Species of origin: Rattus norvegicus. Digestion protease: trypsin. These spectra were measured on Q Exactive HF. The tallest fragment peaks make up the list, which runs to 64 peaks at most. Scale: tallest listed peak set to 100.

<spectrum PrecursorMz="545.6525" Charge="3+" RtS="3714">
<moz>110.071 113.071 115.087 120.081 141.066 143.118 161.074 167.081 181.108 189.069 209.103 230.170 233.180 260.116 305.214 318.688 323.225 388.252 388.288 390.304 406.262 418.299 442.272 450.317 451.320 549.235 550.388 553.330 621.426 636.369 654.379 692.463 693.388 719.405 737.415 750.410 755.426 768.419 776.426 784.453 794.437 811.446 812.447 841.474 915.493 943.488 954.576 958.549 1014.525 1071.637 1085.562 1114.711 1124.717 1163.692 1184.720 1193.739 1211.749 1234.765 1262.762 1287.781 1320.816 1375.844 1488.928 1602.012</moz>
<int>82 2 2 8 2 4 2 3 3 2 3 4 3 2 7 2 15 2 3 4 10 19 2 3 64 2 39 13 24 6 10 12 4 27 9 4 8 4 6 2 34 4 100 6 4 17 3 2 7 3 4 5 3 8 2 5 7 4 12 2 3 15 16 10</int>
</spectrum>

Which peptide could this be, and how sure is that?
(+304.21)-TFTTGMAAVK(+304.21) 99%

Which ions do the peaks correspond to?
120.081: immonium F
161.074: int GM-CO
189.069: int GM
305.214: whole tag
406.262: b1
451.320: y1
550.388: y2
553.330: b2
621.426: y3
636.369: b3-H2O
654.379: b3
692.463: y4
737.415: b4-H2O
755.426: b4
784.453: a5
794.437: b5-H2O
812.447: b5
915.493: a6
943.488: b6
1014.525: b7
1085.562: b8

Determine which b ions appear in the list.
b1, b2, b3, b4, b5, b6, b7 and b8.

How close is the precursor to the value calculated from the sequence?
m/z (calc) = 545.6526; error = -0.1 ppm.

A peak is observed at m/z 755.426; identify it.
m/z 755.426 is identified as b4, representing the first 4 residues (TFTT), charge 1+.

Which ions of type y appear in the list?
y1, y2, y3 and y4.